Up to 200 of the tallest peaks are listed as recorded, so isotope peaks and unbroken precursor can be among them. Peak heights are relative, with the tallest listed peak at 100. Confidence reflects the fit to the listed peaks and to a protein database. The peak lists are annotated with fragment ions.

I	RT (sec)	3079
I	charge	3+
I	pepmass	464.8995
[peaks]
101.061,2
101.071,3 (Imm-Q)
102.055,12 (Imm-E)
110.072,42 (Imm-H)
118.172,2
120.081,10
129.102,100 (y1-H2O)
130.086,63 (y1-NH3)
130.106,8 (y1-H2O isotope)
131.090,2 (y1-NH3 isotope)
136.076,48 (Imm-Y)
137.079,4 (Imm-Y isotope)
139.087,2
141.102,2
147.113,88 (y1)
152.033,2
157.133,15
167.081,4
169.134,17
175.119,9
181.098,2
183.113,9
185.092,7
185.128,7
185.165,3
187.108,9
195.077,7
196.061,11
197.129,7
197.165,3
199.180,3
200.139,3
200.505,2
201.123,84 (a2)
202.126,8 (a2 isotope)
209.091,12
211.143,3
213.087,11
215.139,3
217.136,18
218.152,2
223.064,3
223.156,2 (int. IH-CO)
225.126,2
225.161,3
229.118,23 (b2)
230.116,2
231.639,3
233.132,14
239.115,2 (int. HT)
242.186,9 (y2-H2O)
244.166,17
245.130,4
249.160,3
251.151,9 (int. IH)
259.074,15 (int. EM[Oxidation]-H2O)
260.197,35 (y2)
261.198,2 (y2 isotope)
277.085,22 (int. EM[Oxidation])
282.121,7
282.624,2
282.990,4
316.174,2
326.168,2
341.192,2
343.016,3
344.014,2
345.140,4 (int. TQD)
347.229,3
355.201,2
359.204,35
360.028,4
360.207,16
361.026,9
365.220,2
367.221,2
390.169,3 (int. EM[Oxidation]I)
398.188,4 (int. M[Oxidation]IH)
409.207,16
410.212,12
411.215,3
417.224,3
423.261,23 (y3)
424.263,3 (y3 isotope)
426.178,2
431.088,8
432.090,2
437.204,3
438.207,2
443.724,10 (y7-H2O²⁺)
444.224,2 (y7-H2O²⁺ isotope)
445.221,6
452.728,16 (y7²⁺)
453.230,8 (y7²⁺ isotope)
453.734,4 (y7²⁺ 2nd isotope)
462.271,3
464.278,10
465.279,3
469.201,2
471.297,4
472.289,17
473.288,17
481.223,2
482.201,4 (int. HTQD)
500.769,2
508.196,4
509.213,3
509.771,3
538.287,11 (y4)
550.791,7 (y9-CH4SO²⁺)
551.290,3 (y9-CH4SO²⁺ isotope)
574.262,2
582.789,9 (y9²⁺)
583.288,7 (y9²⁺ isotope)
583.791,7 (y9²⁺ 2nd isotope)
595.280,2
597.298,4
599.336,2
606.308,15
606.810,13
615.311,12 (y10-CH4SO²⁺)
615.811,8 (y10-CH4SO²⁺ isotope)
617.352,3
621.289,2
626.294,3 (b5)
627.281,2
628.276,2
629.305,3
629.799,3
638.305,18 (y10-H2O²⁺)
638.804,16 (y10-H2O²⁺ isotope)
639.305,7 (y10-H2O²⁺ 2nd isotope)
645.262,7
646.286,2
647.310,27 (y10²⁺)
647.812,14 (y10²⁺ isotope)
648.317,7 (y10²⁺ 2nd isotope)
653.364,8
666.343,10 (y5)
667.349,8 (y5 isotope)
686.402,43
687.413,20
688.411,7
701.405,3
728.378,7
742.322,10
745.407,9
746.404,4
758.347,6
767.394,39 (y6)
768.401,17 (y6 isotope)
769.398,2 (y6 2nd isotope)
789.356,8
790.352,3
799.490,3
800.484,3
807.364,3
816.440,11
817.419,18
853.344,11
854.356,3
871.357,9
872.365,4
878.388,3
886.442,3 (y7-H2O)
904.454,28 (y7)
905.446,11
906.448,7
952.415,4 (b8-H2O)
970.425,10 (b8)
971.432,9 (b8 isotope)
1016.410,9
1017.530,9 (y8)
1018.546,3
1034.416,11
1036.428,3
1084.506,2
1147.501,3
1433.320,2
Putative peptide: VEM[Oxidation]IHTQDYIK
Confidence: firm
Modified residues: oxidation on M3
Theoretical neutral mass: 1391.6755 Da
Precursor mass error: +0.8 ppm
Intensity explained: 55%
From protein: Phosphate acyltransferase (plsX, O24993)
Protein positions: 53-63
Species: Helicobacter pylori
Neutral mass: 1391.677 Da

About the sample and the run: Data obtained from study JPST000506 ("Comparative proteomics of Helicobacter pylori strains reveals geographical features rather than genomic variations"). The proteins had been digested by trypsin.